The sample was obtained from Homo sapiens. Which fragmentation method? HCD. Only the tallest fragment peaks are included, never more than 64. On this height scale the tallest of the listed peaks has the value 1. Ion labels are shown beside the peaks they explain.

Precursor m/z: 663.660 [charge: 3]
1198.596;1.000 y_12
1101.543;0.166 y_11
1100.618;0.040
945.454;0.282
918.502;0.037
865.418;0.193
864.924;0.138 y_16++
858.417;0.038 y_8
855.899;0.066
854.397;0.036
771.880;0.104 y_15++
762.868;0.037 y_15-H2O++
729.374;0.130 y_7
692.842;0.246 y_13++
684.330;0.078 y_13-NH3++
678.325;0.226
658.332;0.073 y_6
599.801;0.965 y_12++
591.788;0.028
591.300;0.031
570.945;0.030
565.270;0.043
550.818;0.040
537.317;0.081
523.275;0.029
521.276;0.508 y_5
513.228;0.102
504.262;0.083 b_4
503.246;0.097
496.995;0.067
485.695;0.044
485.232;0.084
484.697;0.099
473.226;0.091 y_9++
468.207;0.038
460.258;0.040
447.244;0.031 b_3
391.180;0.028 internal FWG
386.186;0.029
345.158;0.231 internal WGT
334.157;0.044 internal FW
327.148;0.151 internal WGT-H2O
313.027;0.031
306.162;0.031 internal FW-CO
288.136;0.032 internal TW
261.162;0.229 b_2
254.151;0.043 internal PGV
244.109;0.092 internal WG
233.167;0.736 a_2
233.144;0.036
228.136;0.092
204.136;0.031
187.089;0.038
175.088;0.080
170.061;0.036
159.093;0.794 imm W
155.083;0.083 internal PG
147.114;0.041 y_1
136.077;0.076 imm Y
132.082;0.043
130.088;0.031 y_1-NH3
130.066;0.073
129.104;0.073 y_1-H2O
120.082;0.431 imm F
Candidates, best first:
1. IFWGTWPGVSEAHPGGYK (prob. 0.99)
Chemical formula: C96H129N23O24; Share of listed intensity explained: 75%; Bond coverage: 12 of 17; Source protein: Fibroleukin (FGL2, Q14314); Observed mass: 1987.958 Da; Residues the ladder does not order: I1-F2, G8-V9, P14-Y17